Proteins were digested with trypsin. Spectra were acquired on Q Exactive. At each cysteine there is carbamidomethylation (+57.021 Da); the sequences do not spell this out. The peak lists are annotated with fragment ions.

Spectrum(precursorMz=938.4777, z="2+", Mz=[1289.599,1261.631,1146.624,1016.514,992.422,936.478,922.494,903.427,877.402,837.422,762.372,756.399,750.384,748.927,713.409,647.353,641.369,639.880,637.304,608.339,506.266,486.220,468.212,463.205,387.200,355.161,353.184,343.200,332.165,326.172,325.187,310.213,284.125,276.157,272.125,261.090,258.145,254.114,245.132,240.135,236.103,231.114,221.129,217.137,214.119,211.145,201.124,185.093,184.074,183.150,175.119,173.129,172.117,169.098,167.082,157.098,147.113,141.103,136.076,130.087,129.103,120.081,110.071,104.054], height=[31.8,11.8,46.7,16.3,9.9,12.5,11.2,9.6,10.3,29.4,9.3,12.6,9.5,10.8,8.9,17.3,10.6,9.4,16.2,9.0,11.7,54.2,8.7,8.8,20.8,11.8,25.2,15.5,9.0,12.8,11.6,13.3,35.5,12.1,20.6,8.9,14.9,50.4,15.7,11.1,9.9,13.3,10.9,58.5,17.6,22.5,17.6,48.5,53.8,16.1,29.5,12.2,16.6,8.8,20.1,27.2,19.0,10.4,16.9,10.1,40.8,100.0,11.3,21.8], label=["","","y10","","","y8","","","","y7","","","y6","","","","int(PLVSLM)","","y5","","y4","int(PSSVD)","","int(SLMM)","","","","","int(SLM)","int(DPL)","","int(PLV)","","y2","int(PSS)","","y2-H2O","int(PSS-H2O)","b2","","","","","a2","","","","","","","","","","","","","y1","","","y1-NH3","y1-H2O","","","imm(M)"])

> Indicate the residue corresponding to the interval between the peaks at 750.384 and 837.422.
The distance between the peaks is 87.038, which fits the residue mass of serine (S), 87.032.

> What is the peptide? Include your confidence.
MLPSSVDPLVSLMMVEK (very likely)

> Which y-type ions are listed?
y1, y2, y4, y5, y6, y7, y8 and y10.

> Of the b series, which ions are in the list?
b2.

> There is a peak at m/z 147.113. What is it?
m/z: 147.113 | Ion: y1 | Description: the last residue (K), charge 1+

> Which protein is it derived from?
26S proteasome regulatory subunit 8 homolog (NCU05363, Q1K8L2), residues 109 to 125.